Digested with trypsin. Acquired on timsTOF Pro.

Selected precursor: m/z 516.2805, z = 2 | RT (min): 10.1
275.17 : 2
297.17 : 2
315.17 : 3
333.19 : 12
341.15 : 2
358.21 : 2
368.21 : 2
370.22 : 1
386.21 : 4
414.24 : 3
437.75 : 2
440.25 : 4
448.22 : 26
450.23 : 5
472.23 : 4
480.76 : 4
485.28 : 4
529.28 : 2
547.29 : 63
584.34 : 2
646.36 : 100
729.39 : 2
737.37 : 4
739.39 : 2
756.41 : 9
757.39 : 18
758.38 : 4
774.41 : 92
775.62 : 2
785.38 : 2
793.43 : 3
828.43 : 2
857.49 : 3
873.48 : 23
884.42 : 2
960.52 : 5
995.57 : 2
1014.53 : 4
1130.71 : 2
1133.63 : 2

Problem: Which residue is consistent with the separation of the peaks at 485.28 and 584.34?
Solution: The spacing of 99.06 matches valine (V), whose residue mass is 99.07.

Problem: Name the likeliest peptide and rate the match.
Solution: ASVQVVDGTR
Confidence in the match: secure, 99%

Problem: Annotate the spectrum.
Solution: y3 = 333.19, y4 = 448.22, y5 = 547.29, y6 = 646.36, y7 = 774.41, y8 = 873.48, y9 = 960.52, y9²⁺ = 480.76, b4 = 386.21, b5 = 485.28, b6 = 584.34, y5-H2O = 529.28, y6-NH3²⁺ = 315.17, y7-H2O = 756.41, y7-NH3 = 757.39, a4 = 358.21

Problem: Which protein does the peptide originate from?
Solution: Uncharacterized protein (AM587_10009361, W2KWL8), residues 212 to 221 (not unique: other genes encoding it, 1).